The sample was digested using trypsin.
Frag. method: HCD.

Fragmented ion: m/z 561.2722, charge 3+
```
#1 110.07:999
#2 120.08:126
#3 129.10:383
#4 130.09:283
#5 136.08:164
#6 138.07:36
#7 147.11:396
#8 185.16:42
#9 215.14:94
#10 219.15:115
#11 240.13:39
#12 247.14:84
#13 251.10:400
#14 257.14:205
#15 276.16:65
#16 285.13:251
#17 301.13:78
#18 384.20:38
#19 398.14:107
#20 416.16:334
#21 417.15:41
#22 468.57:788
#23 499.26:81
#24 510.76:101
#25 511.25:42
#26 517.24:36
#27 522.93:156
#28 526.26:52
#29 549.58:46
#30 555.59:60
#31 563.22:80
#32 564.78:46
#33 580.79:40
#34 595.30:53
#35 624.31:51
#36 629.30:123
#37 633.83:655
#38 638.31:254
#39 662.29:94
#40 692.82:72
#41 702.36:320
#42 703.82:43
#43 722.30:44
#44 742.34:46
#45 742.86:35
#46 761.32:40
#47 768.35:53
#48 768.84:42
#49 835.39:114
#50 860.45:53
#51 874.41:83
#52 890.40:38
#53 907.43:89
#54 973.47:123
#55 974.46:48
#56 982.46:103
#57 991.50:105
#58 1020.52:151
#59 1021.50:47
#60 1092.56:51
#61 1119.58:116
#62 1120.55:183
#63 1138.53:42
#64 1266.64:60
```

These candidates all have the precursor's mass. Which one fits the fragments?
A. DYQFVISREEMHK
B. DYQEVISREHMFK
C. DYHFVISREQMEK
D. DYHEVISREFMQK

DYHFVISREQMEK, option C. The matched b and y ions number 4 for A, 6 for B, 13 for C and 6 for D.

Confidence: high
Peak annotations: 110.07 (imm. H); 120.08 (imm. F); 129.10 (y1-H2O); 130.09 (y1-NH3); 136.08 (imm. Y); 147.11 (y1); 219.15 (internal FV-CO); 247.14 (internal FV); 251.10 (a2); 257.14 (internal HF-CO); 276.16 (y2); 285.13 (internal HF); 301.13 (internal YH); 398.14 (b3-H2O); 416.16 (b3); 468.57 (y11^3); 510.76 (y8^2); 517.24 (y4-H2O); 522.93 (y12^3); 555.59 (precursor-NH3^3); 629.30 (b10-H2O^2); 633.83 (y10^2); 638.31 (b10^2); 662.29 (b5); 702.36 (y11^2); 768.35 (b12^2); 890.40 (y7-NH3); 907.43 (y7); 1020.52 (y8); 1119.58 (y9); 1266.64 (y10)